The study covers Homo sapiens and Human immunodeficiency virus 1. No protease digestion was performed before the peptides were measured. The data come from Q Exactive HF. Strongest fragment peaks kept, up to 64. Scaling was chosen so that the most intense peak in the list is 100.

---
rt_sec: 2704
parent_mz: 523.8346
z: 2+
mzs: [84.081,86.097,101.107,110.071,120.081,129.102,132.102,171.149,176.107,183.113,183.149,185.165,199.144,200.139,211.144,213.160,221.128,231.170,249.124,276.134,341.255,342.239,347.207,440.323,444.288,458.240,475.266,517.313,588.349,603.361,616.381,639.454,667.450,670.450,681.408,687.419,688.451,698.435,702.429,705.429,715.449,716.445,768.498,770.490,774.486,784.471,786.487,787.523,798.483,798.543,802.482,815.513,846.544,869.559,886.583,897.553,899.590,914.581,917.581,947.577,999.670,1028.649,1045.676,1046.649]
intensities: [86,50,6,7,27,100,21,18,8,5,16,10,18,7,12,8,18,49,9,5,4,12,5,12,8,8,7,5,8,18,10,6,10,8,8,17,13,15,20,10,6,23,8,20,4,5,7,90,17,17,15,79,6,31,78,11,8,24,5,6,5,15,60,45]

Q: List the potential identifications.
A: FTKSKLPIL, confident

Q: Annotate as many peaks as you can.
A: 84.08 imm(K-NH3); 86.10 imm(L/I); 101.11 imm(K); 120.08 imm(F); 132.10 y1; 221.13 a2; 249.12 b2; 342.24 y3; 670.45 y6; 687.42 b6-H2O; 705.43 b6; 774.49 a7; 784.47 b7-H2O; 798.54 y7; 802.48 b7; 897.55 b8-H2O; 899.59 y8
Probably co-isolated: KAFQKIVVL, charge 2, m/z 523.34; its peaks: 200.14 b2; 231.17 y2; 347.21 b3; 475.27 b4; 603.36 b5; 716.45 b6; 815.51 b7; 846.54 y7; 914.58 b8; 917.58 y8